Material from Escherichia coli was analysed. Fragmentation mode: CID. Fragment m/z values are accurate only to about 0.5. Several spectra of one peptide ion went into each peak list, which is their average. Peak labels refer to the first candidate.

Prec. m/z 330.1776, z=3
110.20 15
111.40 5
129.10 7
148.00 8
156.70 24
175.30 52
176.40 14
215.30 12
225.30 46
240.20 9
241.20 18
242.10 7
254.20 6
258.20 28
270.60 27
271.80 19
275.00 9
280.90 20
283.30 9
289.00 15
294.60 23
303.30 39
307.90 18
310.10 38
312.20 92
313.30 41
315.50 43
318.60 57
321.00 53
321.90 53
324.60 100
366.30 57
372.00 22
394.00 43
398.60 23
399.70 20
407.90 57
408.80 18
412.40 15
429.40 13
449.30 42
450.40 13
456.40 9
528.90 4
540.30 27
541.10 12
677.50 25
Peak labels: 324.60 precursor-H2O+++, 312.20 y2+, 407.90 b7++, 366.30 y6++, 175.30 y1+, 225.30 y3++, 449.30 y3+, 258.20 b2+, 540.30 b5+, 270.60 b5++, 677.50 b6+, 156.70 y2++, 241.20 b2-NH3+, 110.20 imm(H), 412.40 b4+, 450.40 y3+ iso1, 240.20 b2-H2O+
Proposed sequence: TRPGQHHR
How sure: high
PTMs: none; Molecular formula: C40H65N19O11; Intensity explained: 49%; Source protein: Probable quinol monooxygenase YgiN (ygiN, P0ADU2); Taxon: Escherichia coli; Order not shown by the fragments: T1-R2, P3-G4